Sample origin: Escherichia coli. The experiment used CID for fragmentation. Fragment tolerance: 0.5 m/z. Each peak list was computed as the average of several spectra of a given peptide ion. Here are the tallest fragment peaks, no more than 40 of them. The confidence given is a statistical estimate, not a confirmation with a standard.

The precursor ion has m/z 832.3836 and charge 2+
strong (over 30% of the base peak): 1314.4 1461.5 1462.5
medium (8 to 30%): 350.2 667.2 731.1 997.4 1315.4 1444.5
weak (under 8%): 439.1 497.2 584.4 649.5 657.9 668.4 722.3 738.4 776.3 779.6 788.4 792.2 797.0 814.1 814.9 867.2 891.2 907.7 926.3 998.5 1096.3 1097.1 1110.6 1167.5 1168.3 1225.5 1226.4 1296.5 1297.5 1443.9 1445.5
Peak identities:
- y3, 350.2
- y4, 497.2
- y8, 926.3
- y9, 997.4
- y10, 1110.6
- y11, 1225.5
- b4, 439.1
- b6, 667.2
- b7, 738.4
- b8, 867.2
- b10, 1096.3
- b11, 1167.5
- b12, 1314.4
- b13, 1461.5
- b12-H2O, 1296.5
- b12-NH3, 1297.5
- b13-NH3, 1444.5
- y9 iso1, 998.5
- b11 iso1, 1168.3
- y11 iso1, 1226.4
- b12 iso1, 1315.4
- b13-NH3 iso1, 1445.5
- b13 iso1, 1462.5
ID: NPQVDIAEDNAFFPS (0.99)
PTMs: none
Formula: C74H106N18O26
Monoisotopic mass: 1662.7526 Da
Bond coverage: 9 of 14
Protein's organism: Escherichia coli
Order taken from the database: N1-V4, D9-N10, P14-S15